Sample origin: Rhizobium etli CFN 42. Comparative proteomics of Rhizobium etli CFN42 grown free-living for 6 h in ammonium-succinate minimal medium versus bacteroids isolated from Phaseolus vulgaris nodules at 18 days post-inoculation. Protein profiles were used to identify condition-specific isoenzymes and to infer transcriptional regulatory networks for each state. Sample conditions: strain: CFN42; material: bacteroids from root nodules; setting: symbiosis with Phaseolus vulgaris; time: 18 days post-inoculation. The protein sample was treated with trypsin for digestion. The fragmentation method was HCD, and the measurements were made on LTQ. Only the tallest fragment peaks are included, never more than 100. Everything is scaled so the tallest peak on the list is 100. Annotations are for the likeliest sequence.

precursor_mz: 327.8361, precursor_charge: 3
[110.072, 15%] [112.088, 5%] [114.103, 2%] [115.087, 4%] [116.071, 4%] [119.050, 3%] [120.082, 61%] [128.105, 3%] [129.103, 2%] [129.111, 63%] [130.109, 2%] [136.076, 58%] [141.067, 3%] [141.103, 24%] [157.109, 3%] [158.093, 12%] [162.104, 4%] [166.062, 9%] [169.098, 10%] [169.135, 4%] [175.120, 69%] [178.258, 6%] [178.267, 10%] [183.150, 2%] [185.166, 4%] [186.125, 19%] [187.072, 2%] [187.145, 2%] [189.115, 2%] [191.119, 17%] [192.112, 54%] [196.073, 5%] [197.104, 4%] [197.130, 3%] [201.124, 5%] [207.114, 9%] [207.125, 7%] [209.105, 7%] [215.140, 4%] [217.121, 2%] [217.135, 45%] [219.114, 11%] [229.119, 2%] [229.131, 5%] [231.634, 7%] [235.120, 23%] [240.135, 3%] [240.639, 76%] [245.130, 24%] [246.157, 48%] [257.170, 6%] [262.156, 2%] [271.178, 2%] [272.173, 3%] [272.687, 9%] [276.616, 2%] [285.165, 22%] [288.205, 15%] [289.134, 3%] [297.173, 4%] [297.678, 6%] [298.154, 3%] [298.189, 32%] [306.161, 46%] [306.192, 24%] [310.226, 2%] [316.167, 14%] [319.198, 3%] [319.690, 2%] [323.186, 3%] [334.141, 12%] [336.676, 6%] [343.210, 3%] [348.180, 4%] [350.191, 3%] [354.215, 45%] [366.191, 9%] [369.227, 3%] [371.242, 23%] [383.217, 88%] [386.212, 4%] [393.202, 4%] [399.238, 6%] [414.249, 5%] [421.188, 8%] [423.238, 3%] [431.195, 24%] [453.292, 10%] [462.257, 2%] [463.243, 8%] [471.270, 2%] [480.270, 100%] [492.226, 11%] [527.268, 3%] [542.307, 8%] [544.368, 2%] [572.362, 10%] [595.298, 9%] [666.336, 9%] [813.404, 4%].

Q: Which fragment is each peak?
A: 175.12: y1 +R, 246.16: y2 +A, 383.22: y3 +H, 192.11: y3(2+), 480.27: y4 +P, 240.64: y4(2+), 595.30: y5 +D, 298.15: y5(2+), 666.34: y6 +A, 813.40: y7 +F, 169.10: b2 +AP, 316.17: b3 +F, 157.11: y1-H2O, 158.09: y1-NH3, 229.13: y2-NH3, 366.19: y3-NH3, 462.26: y4-H2O, 463.24: y4-NH3, 141.10: a2, 187.07: AD internal, 191.12: FA-CO internal, 207.13: PH-CO internal, 209.11: HA internal, 217.14: PF-CO internal, 219.11: FA internal, 235.12: PH internal, 245.13: PF internal, 334.14: FAD internal, 421.19: ADPH internal, 431.20: PFAD internal, 110.07: Imm-H, 112.09: Imm-R-NH3, 120.08: Imm-F

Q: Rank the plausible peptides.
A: APFADPHAR [0.99]